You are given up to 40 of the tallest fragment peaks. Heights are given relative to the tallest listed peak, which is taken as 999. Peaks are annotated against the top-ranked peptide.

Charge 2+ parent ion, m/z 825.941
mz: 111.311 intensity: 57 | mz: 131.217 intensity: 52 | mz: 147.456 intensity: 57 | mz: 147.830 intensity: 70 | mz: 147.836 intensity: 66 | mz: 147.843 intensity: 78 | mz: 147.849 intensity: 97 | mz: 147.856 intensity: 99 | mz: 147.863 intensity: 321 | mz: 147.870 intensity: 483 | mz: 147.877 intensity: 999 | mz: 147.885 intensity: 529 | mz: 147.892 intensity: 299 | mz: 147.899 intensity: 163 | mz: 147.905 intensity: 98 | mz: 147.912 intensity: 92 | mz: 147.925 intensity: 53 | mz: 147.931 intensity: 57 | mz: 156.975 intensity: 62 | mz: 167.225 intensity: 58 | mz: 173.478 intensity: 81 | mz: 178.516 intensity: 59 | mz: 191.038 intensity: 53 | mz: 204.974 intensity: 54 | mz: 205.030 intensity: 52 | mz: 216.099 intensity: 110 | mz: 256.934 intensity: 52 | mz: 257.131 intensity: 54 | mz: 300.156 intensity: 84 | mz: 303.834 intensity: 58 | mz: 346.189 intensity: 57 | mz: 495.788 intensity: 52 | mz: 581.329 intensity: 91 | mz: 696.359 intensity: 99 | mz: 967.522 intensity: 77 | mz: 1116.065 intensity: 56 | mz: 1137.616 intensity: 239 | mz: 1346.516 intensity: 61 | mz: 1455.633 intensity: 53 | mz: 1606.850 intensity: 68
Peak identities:
581.329,y5
696.359,y6
967.522,y9
1137.616,y11
216.099,b3
Interpretation: SGAVAQGLSAIN[Deamidated]TYLGK
Estimated confidence: leaning
Precursor neutral mass: 1649.867 Da

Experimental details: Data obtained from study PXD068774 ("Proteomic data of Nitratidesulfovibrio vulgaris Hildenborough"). Source species: Nitratidesulfovibrio vulgaris str. Hildenborough. Sample conditions: strain: Hildenborough DSM 644; material: whole cell pellet; treatment: no sulfamethoxazole; dose: 0 µM; medium: hydrogen, acetate, sulfate; time: day 31, late stationary phase; extract: tryptic digest of crude extract. The proteins underwent trypsin digestion. Data were collected with HCD fragmentation on Orbitrap Fusion.